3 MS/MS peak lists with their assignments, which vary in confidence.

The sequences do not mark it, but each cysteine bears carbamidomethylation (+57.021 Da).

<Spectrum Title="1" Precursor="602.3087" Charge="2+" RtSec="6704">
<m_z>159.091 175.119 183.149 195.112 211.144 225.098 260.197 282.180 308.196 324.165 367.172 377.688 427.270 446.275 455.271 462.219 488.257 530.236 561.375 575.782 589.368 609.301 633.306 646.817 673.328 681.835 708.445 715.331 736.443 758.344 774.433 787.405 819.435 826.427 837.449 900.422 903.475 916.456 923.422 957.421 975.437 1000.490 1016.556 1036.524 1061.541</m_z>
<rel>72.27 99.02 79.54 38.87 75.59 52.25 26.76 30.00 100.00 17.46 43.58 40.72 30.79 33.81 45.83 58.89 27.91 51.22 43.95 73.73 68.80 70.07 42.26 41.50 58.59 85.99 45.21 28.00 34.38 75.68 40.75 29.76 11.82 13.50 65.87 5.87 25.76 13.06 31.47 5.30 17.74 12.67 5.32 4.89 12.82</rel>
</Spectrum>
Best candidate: (carb)-VSHYLDWIK
Probability correct: 0.80
Alternative assignments: none
Assigned peaks: {"W immonium": 159.091, "y2": 260.197, "b3": 367.172, "y3": 446.275, "b4": 530.236, "b6": 758.344, "y6-18": 819.435, "y6": 837.449, "y8": 1061.541}

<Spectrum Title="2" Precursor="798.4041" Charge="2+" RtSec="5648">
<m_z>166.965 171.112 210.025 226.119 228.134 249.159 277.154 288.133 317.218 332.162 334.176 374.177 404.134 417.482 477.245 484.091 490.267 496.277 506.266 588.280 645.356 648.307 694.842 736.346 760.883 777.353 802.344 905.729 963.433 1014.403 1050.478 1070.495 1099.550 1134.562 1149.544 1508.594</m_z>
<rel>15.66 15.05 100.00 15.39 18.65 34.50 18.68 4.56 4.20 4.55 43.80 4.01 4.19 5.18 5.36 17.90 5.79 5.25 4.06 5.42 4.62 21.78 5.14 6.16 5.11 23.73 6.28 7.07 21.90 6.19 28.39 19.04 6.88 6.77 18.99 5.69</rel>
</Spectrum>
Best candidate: IYGIVSWGDQCGLK
Probability correct: 0.90
Alternative assignments: none
Assigned peaks: {"a2": 249.159, "b2": 277.154, "y3": 317.218, "b3": 334.176, "y4": 477.245, "y5-17": 588.280, "y7": 777.353, "y8": 963.433, "y9": 1050.478, "y10": 1149.544}

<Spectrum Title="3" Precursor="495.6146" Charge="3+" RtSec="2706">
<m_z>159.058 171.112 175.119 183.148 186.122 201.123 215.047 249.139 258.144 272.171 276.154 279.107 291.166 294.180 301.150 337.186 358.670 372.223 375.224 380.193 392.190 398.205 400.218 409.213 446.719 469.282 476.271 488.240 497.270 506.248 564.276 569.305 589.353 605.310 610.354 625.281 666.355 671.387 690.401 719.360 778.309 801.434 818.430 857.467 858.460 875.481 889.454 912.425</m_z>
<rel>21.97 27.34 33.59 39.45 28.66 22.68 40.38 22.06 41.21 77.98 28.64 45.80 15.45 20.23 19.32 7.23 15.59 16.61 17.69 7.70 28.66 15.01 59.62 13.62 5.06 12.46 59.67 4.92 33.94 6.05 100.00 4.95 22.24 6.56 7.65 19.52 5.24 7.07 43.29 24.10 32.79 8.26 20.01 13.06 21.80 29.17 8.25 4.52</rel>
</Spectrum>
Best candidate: GKDVPIGQTITVEK
Probability correct: 0.99
Alternative assignments: none
Assigned peaks: {"b2": 186.122, "b5^2+": 249.139, "y2-18": 258.144, "y2": 276.154, "b3": 301.150, "a4": 372.223, "y3": 375.224, "b4": 400.218, "y4": 476.271, "b5": 497.270, "y5": 589.353, "b6": 610.354, "y6": 690.401, "y7-17": 801.434, "y8-18": 857.467, "y8-17": 858.460, "y8": 875.481}

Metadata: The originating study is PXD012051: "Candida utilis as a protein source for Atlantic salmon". Species sampled: Salmo salar. Digestion enzyme: trypsin. The measurements were made on Q Exactive.